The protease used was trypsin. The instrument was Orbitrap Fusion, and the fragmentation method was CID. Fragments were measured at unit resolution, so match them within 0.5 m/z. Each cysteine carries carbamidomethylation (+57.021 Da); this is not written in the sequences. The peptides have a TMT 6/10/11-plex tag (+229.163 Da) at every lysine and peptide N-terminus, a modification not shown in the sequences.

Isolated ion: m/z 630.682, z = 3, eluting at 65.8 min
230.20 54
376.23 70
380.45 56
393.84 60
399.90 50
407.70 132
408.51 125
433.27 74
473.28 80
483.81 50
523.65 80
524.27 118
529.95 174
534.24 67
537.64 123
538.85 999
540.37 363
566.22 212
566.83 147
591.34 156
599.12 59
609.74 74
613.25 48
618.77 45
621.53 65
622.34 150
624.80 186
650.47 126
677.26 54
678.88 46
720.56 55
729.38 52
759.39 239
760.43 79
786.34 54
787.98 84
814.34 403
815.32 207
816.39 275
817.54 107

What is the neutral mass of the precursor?
1889.024 Da, obtained as 3 × (m/z − 1.00728).

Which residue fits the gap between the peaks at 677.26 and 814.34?
Delta = 137.08; match: histidine (H) (residue mass 137.06).

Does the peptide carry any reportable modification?
No reportable modification.

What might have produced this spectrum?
{"LGYGGHPYGPAGTGK": "near certain, 99%"}

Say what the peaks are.
376.23 is y1 | 407.70 is b6++ | 433.27 is y2 | 529.95 is y9-H2O++ | 534.24 is y3 | 537.64 is b8++ | 538.85 is y9++ | 566.22 is b9++ | 591.34 is y4 | 624.80 is prec-H2O+++ | 650.47 is b11++ | 677.26 is b5 | 678.88 is b12++ | 729.38 is b13++ | 759.39 is y6 | 760.43 is y6 isotope | 814.34 is b6 | 815.32 is b6 isotope | 816.39 is y7 | 817.54 is y7 isotope

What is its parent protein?
Cytoplasmic dynein 2 heavy chain 1 (PAPYR_7169, A0ABQ8UDN6), residues 1113 to 1127.

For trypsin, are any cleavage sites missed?
None were missed.